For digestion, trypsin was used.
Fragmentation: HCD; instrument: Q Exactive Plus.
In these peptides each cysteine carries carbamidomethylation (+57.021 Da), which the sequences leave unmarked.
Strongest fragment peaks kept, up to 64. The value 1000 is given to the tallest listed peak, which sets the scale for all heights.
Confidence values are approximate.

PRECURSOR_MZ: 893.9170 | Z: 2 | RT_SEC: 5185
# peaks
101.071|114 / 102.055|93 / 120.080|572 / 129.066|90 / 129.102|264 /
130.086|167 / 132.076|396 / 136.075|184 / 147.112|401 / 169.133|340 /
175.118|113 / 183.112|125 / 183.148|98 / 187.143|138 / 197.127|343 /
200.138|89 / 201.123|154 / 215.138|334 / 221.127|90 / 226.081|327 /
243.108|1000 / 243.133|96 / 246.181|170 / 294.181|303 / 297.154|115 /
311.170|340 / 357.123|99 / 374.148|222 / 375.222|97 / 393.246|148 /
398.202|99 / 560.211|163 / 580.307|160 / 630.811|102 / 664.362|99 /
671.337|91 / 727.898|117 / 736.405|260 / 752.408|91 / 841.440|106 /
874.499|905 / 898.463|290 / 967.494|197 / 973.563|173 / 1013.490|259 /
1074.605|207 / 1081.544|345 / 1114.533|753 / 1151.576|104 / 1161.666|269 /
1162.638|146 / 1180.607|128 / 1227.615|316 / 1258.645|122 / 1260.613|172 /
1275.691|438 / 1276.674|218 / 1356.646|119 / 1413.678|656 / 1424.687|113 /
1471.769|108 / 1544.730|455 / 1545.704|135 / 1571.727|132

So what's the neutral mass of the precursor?
1785.819 Da [(m/z − 1.00728) × 2].

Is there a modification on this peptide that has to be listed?
Modifications to report: none.

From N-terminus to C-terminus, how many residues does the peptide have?
Length: 16 residues.

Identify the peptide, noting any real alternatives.
1. NQMGEITDGGLYDVFK (near certain)

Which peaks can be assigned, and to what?
101.071 = immonium Q | 102.055 = immonium E | 120.080 = immonium F | 129.102 = y1-H2O | 130.086 = y1-NH3 | 136.075 = immonium Y | 147.112 = y1 | 187.143 = int(IT-CO) | 197.127 = int(IT-H2O) | 215.138 = int(IT) | 226.081 = b2-NH3 | 243.108 = b2 | 243.133 = int(EI) | 294.181 = y2 | 357.123 = b3-NH3 | 374.148 = b3 | 393.246 = y3 | 560.211 = b5 | 671.337 = y5 | 841.440 = y7 | 898.463 = y8 | 1013.490 = y9 | 1114.533 = y10 | 1227.615 = y11 | 1356.646 = y12 | 1413.678 = y13 | 1544.730 = y14

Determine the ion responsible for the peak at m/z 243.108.
mz=243.108; ion=b2; description=the first 2 residues (NQ), charge 1+

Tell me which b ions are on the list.
b2, b3 and b5.

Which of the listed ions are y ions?
y1, y2, y3, y5, y7, y8, y9, y10, y11, y12, y13 and y14.

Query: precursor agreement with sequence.
Referenced to the computed m/z of 893.9195, the error is -2.7 ppm.